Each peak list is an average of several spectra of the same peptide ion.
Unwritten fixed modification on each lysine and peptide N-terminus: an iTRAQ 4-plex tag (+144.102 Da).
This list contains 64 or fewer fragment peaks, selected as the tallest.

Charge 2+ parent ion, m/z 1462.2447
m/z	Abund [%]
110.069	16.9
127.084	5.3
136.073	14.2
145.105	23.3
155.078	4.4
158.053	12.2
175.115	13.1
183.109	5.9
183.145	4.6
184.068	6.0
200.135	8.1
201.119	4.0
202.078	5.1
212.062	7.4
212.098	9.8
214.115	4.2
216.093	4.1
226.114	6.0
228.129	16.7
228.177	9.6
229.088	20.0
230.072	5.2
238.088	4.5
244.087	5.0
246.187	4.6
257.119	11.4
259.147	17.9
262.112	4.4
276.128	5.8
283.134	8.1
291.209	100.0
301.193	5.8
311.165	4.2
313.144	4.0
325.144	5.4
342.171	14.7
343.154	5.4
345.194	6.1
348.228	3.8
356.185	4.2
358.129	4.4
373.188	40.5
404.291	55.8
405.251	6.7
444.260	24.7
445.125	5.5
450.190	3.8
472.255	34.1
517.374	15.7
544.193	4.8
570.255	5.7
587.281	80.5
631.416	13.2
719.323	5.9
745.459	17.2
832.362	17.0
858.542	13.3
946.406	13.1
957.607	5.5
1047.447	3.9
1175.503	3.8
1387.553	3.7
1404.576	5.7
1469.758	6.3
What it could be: {"NNVDMNNTQNDISSFQVLNNIIK": "99%"}
Peaks accounted for: 145.11 -> tag ion, 183.11 -> internal IS-18, 200.14 -> internal QV-28, 201.12 -> internal IS, 202.08 -> internal ND-28, 214.12 -> internal NV, 216.09 -> internal NT, 228.13 -> internal QV, 229.09 -> internal NN, 230.07 -> internal ND, 259.15 -> b1, 276.13 -> internal FQ, 291.21 -> y1, 342.17 -> internal LNN, 343.15 -> internal NDI, 345.19 -> a2, 358.13 -> internal QND, 373.19 -> b2, 404.29 -> y2, 444.26 -> a3, 450.19 -> internal SSFQ, 472.26 -> b3, 517.37 -> y3, 570.26 -> b4-17, 587.28 -> b4, 631.42 -> y4, 745.46 -> y5, 832.36 -> b6, 858.54 -> y6, 946.41 -> b7, 957.61 -> y7, 1047.45 -> b8, 1175.50 -> b9, 1387.55 -> b11-17, 1404.58 -> b11

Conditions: Organism: Plasmodium falciparum. The peptide ions were fragmented by HCD.